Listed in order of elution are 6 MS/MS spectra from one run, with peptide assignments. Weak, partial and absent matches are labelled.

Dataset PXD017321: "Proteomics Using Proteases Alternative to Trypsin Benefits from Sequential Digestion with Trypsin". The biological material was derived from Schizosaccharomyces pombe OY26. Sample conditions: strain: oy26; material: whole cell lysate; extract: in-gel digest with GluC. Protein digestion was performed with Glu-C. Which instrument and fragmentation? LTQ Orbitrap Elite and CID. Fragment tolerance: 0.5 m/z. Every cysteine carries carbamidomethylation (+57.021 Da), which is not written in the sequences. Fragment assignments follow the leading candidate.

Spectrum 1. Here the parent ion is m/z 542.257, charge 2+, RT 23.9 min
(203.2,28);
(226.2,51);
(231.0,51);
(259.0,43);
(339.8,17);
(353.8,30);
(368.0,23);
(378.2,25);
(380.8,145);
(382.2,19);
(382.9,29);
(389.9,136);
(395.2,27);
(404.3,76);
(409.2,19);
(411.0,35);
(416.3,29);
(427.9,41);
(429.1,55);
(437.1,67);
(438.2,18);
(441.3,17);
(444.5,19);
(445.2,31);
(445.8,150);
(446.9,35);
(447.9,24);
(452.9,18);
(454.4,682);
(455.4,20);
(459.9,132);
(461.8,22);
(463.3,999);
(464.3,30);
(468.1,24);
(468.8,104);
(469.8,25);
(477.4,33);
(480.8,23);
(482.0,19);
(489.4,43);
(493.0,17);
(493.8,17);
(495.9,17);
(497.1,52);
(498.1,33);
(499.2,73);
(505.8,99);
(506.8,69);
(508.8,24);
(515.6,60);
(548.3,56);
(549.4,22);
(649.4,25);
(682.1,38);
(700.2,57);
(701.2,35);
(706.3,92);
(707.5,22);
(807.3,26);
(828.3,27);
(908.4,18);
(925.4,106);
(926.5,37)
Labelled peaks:
| m/z | ion |
|---|---|
| 378.2 | y3+ +TEE |
| 700.2 | y6+ +NAH |
| 828.3 | y7+ +K |
| 925.4 | y8+ +P |
| 463.3 | y8++ |
| 706.3 | b7+ |
| 807.3 | b8+ +T |
| 468.8 | b9++ +E |
| 259.0 | y2-H2O+ |
| 497.1 | y4-H2O+ |
| 454.4 | y8-H2O++ |
| 459.9 | b9-H2O++ |
| 707.5 | b7+ M+1 |
| 926.5 | y8+ M+1 |
Assignment: SAPKNAHTEE
Estimated confidence: 99%
Not ruled out: nothing close
Calculated monoisotopic mass: 1082.4993 Da | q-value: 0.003 | From protein: Mitochondrial protein import protein mas5 (mas5, O74752) | Protein positions: 354-363

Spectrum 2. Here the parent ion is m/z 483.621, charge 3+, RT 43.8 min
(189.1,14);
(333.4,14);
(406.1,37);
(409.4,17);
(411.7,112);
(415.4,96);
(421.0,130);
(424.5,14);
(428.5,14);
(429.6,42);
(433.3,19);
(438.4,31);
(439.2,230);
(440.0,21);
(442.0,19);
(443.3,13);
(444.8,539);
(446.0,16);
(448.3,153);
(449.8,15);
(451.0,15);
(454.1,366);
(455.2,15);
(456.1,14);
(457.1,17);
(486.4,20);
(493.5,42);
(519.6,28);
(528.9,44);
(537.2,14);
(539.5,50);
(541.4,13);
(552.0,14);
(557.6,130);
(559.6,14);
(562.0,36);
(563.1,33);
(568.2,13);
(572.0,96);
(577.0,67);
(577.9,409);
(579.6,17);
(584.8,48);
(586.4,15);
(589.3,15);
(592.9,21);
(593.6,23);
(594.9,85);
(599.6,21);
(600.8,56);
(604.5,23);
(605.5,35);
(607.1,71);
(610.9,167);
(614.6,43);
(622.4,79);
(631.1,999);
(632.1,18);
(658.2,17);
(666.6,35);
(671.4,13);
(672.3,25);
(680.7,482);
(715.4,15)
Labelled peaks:
| m/z | ion |
|---|---|
| 604.5 | y11++ |
| 493.5 | b9++ |
| 557.6 | b10++ +Q |
| 631.1 | b11++ +F |
| 421.0 | b11+++ |
| 680.7 | b12++ +V |
| 454.1 | b12+++ |
| 439.2 | b4-H2O+ |
| 440.0 | b4-H2O+ M+1 |
Assignment: LKKSITKGEQFVA
Estimated confidence: 95%
Not ruled out: nothing close
Calculated monoisotopic mass: 1447.8399 Da | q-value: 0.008 | From protein: Malate dehydrogenase, mitochondrial (MDH1, Q9Y7R8) | Protein positions: 329-341

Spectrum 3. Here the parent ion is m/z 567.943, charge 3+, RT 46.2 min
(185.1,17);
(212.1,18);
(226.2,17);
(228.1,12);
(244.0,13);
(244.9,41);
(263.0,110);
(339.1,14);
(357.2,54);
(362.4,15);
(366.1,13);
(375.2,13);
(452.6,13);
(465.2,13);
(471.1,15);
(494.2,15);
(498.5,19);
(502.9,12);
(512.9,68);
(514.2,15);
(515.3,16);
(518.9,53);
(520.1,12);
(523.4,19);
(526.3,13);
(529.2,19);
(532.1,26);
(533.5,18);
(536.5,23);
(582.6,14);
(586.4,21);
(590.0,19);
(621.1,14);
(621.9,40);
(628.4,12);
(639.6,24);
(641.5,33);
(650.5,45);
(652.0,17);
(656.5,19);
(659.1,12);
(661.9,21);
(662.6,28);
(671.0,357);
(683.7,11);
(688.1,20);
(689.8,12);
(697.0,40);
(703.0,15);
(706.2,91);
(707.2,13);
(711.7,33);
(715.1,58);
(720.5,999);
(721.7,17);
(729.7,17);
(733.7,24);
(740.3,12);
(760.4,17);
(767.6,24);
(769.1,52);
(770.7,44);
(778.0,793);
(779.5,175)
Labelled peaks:
| m/z | ion |
|---|---|
| 263.0 | y2+ +DE |
| 586.4 | y10++ |
| 650.5 | y11++ +Q |
| 715.1 | y12++ +E |
| 779.5 | y13++ +E |
| 536.5 | b9++ |
| 671.0 | b12++ +GLV |
| 720.5 | b13++ +V |
| 778.0 | b14++ +D |
| 661.9 | b12-H2O++ |
| 706.2 | y12-H2O++ or y12-NH3++ |
Assignment: GSEEQNNRRGLVVDE
Estimated confidence: 99%
Not ruled out: nothing close
Calculated monoisotopic mass: 1700.8078 Da | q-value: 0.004 | From protein: Probable NADH-ubiquinone oxidoreductase C3A11.07, mitochondrial (SPAC3A11.07, O14121) | Protein positions: 379-393

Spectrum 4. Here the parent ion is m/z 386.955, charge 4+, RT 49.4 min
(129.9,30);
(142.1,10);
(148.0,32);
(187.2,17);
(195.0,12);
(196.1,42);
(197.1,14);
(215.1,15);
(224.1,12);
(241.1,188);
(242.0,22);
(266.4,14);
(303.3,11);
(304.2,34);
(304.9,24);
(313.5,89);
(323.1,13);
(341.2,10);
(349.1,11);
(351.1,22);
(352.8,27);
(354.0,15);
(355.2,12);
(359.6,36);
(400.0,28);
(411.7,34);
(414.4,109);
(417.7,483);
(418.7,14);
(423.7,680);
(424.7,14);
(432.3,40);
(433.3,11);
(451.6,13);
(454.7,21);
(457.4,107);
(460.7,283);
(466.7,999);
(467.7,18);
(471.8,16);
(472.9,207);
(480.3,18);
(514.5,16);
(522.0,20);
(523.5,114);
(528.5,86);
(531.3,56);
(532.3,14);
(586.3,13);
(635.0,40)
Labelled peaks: no assignments
Assignment: none found

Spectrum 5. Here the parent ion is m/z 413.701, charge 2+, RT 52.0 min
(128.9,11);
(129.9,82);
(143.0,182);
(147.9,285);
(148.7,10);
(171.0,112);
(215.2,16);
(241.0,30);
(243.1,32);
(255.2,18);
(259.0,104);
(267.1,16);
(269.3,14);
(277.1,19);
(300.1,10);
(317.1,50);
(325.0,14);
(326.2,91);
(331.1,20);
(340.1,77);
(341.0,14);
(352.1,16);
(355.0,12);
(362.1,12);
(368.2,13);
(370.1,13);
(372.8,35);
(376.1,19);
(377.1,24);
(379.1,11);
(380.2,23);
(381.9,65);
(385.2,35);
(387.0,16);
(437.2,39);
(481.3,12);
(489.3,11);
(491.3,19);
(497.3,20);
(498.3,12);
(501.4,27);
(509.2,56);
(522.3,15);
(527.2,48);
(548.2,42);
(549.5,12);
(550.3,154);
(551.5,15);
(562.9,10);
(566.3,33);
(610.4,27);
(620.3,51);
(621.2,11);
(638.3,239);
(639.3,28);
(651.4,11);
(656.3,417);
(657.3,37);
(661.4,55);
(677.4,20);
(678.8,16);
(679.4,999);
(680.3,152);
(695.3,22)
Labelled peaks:
| m/z | ion |
|---|---|
| 147.9 | y1+ +E |
| 527.2 | y4+ +HLE |
| 656.3 | y5+ +E |
| 385.2 | y6++ +L |
| 171.0 | b2+ +GL |
| 437.2 | b4+ +EH |
| 550.3 | b5+ +L |
| 679.4 | b6+ +E |
| 129.9 | y1-H2O+ |
| 259.0 | y2-H2O+ |
| 509.2 | y4-H2O+ |
| 638.3 | y5-H2O+ |
| 661.4 | b6-H2O+ |
| 143.0 | a2+ |
| 639.3 | y5-H2O+ M+1 |
| 657.3 | y5+ M+1 |
| 680.3 | b6+ M+1 |
Assignment: GLEHLEE
Estimated confidence: 95%
Not ruled out: nothing close
Calculated monoisotopic mass: 825.3868 Da | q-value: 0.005 | From protein: Ribonucleoside-diphosphate reductase small chain (suc22, P36603) | Protein positions: 2-8

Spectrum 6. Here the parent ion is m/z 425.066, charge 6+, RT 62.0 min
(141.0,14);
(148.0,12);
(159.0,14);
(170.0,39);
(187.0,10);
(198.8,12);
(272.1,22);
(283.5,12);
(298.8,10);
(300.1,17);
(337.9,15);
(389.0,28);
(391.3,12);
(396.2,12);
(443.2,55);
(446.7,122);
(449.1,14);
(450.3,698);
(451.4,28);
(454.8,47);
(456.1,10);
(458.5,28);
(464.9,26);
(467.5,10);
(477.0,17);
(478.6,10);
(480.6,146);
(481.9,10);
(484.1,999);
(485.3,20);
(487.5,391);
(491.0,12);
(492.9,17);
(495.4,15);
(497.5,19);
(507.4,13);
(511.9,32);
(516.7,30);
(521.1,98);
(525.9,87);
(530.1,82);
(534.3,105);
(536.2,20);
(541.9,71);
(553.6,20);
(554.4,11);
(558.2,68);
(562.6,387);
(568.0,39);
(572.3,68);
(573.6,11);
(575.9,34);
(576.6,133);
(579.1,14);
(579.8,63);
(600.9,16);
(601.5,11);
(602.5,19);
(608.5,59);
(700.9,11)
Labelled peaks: no assignments
Assignment: unknown